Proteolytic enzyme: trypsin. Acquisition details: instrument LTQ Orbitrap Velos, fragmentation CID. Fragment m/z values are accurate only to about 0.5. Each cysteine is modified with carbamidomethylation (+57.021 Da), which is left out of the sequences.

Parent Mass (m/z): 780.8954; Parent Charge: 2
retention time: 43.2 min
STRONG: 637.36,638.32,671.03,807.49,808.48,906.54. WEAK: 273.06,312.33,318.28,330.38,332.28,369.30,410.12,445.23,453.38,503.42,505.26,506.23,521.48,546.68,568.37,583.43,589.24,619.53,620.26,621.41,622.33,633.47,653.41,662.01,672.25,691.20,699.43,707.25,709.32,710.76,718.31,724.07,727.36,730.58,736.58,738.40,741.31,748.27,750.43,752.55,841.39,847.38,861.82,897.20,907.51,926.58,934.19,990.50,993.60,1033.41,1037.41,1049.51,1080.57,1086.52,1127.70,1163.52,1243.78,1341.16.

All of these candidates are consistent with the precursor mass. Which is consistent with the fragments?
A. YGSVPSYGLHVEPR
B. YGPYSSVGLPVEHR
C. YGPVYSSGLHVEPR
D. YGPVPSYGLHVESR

B, sequence YGPYSSVGLPVEHR. Looking at matched b and y ions, we get 6 for A, 15 for B, 9 for C and 7 for D.

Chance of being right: 0.99
Peak labels:
- 637.36: y5
- 807.49: y7
- 906.54: y8
- 671.03: y12++
- 808.48: y7 isotope
- 638.32: y5 isotope
- 993.60: y9
- 699.43: y13++
- 1080.57: y10
- 750.43: y6
- 312.33: y2
- 622.33: y11++
- 907.51: y8 isotope
- 1243.78: y11
- 568.37: b5
- 318.28: b3
- 620.26: y5-NH3